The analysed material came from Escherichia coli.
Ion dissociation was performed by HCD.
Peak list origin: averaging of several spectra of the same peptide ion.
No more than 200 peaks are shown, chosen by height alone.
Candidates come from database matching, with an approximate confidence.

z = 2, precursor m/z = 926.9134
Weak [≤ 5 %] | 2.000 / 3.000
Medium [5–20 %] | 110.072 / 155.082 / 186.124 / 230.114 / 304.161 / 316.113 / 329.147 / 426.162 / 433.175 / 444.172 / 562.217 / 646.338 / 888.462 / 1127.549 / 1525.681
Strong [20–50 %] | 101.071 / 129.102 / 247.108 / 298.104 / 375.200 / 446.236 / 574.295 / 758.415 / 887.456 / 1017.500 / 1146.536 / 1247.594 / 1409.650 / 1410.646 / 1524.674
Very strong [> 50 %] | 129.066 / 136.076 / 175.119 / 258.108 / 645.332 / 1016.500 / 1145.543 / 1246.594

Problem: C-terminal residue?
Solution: R (arginine).

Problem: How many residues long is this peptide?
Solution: Peptide length = 17 residues.

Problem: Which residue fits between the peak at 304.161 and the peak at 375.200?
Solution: Observed 71.039, residue mass 71.037, matched to alanine (A).

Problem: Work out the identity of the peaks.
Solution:
101.071	a2
129.066	b2
136.076	imm(Y)
175.119	y1
230.114	a3
258.108	b3
298.104	internal EAD-H2O
304.161	y2
316.113	internal EAD
329.147	b4
375.200	y3
426.162	b5-H2O
444.172	b5
446.236	y4
574.295	y5
645.332	y6
646.338	y6 13C
758.415	y7
887.456	y8
888.462	y8 13C
1016.500	y9
1017.500	y9 13C
1145.543	y10
1146.536	y10 13C
1246.594	y11
1247.594	y11 13C
1409.650	y12
1410.646	y12 13C
1524.674	y13
1525.681	y13 13C

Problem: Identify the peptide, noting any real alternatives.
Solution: GAEADYTEEEIAQAAER, 0.99